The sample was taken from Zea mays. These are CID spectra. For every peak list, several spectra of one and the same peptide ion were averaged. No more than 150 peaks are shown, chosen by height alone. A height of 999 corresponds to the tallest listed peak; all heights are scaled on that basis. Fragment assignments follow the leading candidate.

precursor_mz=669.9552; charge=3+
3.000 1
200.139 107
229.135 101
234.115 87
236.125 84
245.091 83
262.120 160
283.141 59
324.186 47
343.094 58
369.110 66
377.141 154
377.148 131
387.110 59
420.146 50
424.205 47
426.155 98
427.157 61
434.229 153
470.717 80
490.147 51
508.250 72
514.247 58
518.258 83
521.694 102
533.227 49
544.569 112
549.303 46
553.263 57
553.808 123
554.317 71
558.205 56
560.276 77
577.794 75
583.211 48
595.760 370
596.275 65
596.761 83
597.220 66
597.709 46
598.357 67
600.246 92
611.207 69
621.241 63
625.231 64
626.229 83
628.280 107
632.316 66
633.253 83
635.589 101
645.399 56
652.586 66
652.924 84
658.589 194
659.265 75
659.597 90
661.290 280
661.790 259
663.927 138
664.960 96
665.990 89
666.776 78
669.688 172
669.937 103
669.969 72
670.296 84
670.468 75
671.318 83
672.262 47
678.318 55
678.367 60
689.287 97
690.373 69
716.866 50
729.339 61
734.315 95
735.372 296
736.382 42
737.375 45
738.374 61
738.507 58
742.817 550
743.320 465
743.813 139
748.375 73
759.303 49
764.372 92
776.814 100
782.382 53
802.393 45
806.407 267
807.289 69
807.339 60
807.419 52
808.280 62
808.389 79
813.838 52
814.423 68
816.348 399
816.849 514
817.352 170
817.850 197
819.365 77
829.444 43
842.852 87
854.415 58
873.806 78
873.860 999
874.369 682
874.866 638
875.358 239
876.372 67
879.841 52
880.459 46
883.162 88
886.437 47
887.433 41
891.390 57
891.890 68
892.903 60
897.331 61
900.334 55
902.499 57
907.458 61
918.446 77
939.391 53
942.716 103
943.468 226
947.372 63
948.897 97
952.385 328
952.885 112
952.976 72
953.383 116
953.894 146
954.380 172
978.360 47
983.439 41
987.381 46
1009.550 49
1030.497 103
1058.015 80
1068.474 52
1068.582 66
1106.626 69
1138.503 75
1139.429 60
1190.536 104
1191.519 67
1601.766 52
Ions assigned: y4+ 434.229, y6+ +MI 678.367, y7+ +G 735.372, y8+ +A 806.407, y9+ +H 943.468, y10+ +S 1030.497, y11+ +C[+57.0215] 1190.536, y11++ 595.760, y12++ +M 661.290, y13++ +Y 742.817, y14+++ +F 544.569, y15++ +D 873.860, y16++ +F 947.372, b2+ +NF 262.120, b3+ +D 377.148, b7+ 978.360, y13-NH3++ 734.315, y14-H2O++ 807.339, b2-NH3+ 245.091, b14-H2O++ 807.289, a2+ 234.115, prec-H2O+++ 663.927, internal DFY 426.155, y12++ isotope 661.790, y7+ isotope 736.382, y13++ isotope 743.320, y13++ 2nd isotope 743.813, y8+ isotope 807.419, y15++ isotope 874.369, y15++ 2nd isotope 874.866, y15++ 3rd isotope 875.358
Interpretation: NFDFYMC[+57.0215]SHAGMIGTTR [0.99]
Modified residues: carbamidomethylation on C7
Monoisotopic mass: 2006.8437 Da
Share of listed intensity explained: 42%
Bond coverage: 12 of 16
Residues whose order the peaks leave open: M12-I13, G14-R17